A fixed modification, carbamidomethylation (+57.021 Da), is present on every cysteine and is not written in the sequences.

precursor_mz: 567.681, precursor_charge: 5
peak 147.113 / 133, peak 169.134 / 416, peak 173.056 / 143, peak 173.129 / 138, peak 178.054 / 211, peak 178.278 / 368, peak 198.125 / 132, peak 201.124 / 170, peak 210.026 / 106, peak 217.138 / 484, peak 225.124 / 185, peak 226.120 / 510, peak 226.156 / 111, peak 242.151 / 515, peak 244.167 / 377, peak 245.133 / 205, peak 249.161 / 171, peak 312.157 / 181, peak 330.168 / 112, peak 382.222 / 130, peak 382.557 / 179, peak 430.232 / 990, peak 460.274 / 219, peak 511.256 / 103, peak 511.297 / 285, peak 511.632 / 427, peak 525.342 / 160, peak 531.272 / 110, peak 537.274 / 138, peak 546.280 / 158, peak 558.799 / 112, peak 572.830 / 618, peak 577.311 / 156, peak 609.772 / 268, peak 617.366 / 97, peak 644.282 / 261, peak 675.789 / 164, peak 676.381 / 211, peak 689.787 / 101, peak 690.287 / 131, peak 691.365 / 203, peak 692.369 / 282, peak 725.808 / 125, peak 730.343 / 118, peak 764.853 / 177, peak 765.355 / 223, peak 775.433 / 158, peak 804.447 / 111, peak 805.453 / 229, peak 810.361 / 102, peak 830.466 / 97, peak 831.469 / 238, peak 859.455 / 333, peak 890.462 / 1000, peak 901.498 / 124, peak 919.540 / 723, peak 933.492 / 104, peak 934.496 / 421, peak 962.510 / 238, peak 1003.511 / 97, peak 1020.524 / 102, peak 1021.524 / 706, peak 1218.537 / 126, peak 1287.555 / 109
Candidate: IQPVSWHHSGGTGDCAPQPVDHKVPK, 0.90
Monoisotopic mass: 2833.3718 Da
Explained intensity: 26%
Cleavages seen: 7 of 25
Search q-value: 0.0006
Observed mass: 2833.369 Da
Annotation:
peak 147.113 / 133 y1, peak 169.134 / 416 none, peak 173.056 / 143 none, peak 173.129 / 138 none, peak 178.054 / 211 none, peak 178.278 / 368 none, peak 198.125 / 132 none, peak 201.124 / 170 none, peak 210.026 / 106 none, peak 217.138 / 484 none, peak 225.124 / 185 b2-17, peak 226.120 / 510 none, peak 226.156 / 111 y2-18, peak 242.151 / 515 b2, peak 244.167 / 377 y2, peak 245.133 / 205 none, peak 249.161 / 171 none, peak 312.157 / 181 PVD internal, peak 330.168 / 112 none, peak 382.222 / 130 y10^3+, peak 382.557 / 179 y10^3+ M+1, peak 430.232 / 990 none, peak 460.274 / 219 y8^2+, peak 511.256 / 103 none, peak 511.297 / 285 none, peak 511.632 / 427 none, peak 525.342 / 160 none, peak 531.272 / 110 none, peak 537.274 / 138 none, peak 546.280 / 158 none, peak 558.799 / 112 none, peak 572.830 / 618 y10^2+, peak 577.311 / 156 PVDHK internal, peak 609.772 / 268 none, peak 617.366 / 97 none, peak 644.282 / 261 none, peak 675.789 / 164 none, peak 676.381 / 211 PVDHKV internal, peak 689.787 / 101 none, peak 690.287 / 131 none, peak 691.365 / 203 none, peak 692.369 / 282 none, peak 725.808 / 125 none, peak 730.343 / 118 b14^2+, peak 764.853 / 177 none, peak 765.355 / 223 none, peak 775.433 / 158 none, peak 804.447 / 111 none, peak 805.453 / 229 y7-17, peak 810.361 / 102 b15^2+, peak 830.466 / 97 none, peak 831.469 / 238 none, peak 859.455 / 333 none, peak 890.462 / 1000 none, peak 901.498 / 124 none, peak 919.540 / 723 y8, peak 933.492 / 104 none, peak 934.496 / 421 none, peak 962.510 / 238 none, peak 1003.511 / 97 none, peak 1020.524 / 102 none, peak 1021.524 / 706 none, peak 1218.537 / 126 none, peak 1287.555 / 109 none

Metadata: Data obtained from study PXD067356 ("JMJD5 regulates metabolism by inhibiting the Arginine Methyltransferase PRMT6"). Organisms in this study: Homo sapiens and Mus musculus. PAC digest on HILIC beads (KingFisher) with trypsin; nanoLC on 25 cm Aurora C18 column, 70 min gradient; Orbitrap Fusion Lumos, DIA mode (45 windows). Experimental condition: genotype: JMJD5 wild type. enzyme=trypsin. The mass spectrometer used was Orbitrap Fusion Lumos, with HCD as the fragmentation method.